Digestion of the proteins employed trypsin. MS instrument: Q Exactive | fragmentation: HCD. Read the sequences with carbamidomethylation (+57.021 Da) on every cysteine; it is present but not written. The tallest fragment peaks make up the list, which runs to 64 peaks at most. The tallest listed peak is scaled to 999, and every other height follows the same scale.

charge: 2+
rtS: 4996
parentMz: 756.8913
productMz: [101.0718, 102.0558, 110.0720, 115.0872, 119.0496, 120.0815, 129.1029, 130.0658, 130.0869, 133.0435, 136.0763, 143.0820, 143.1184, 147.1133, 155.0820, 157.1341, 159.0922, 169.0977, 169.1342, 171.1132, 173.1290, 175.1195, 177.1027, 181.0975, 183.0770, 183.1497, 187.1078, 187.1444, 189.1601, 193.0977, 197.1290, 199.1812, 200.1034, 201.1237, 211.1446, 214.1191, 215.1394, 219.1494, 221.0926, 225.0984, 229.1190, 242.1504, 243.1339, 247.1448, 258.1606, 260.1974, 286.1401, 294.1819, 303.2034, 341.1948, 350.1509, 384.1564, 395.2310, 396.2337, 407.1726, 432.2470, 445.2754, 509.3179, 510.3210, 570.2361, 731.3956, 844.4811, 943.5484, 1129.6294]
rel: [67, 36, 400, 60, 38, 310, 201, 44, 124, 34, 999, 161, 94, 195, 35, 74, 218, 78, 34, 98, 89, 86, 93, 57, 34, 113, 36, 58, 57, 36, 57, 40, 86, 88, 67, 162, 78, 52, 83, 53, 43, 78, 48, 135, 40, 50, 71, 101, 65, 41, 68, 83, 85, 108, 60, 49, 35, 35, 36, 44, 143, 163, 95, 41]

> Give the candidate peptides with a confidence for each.
YGYWVIGLEEGVK (very strong)

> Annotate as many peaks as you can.
102.0558 imm E; 129.1029 y1-H2O; 130.0869 y1-NH3; 136.0763 imm Y; 147.1133 y1; 159.0922 imm W; 193.0977 a2; 221.0926 b2; 286.1401 int EGV; 303.2034 y3; 384.1564 b3; 407.1726 int GYW; 432.2470 y4; 570.2361 b4; 731.3956 y7; 844.4811 y8; 943.5484 y9; 1129.6294 y10

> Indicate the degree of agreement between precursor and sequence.
Calculation gives m/z 756.8903, hence an error of +1.3 ppm.

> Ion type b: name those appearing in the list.
b2, b3 and b4.

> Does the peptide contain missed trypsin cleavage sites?
Zero missed sites.

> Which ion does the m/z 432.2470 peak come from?
The ion observed at m/z 432.2470 is y4. It represents the last 4 residues (EGVK), charge 1+.